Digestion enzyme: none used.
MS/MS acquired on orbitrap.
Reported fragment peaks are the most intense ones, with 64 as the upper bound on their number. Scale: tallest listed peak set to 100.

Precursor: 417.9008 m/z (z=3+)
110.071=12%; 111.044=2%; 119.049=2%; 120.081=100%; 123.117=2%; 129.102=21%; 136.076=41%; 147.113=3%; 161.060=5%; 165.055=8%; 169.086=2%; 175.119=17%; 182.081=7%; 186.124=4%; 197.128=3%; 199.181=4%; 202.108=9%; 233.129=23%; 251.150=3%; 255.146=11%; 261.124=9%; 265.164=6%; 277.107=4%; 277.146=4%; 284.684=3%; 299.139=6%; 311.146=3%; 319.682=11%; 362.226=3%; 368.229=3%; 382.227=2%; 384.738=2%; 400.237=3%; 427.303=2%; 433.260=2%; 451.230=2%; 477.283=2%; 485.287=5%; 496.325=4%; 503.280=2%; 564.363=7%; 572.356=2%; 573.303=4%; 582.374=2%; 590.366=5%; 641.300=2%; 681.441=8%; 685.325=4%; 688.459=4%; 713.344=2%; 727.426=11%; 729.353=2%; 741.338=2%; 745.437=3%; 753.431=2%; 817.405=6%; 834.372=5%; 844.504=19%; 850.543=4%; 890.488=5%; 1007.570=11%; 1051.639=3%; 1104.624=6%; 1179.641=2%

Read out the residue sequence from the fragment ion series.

From precursor m/z 417.9008 and charge 3+, the neutral mass comes to 1250.681 Da.

We read the y series from the C-terminus, starting from water plus a proton (19.018):
y2 255.146: +236.128 = possibly H + V (order not shown)
y3 368.229: +113.083 = L/I
y4 496.325: +128.096 = K
y6 681.441: +185.116 = possibly G + K (order not shown)
y7 844.504: +163.063 = Y
y8 1007.570: +163.066 = Y
y9 1104.624: +97.054 = P
From the end of the y ladder to the whole peptide (MH+): 147.06 = F

Together the steps give FPYY[185.116]KL[236.128], with each open stretch written as its mass. Leu and Ile weigh the same, so both are written L.

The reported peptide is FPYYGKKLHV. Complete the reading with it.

GK accounts for the 185.116 gap (calc. 185.116).
HV accounts for the 236.128 gap (calc. 236.127).
The peptide's calculated mass is 1250.681 Da.

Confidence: very high
Annotated peaks:
255.146,y(2) +HV
368.229,y(3) +L
496.325,y(4) +K
681.441,y(6) +GK
844.504,y(7) +Y
1007.570,y(8) +Y
1104.624,y(9) +P
186.124,internal GK
233.129,internal PY-CO
251.150,internal LH
261.124,internal PY
427.303,internal GKKL
477.283,internal YGKK
110.071,Imm-H
120.081,Imm-F
136.076,Imm-Y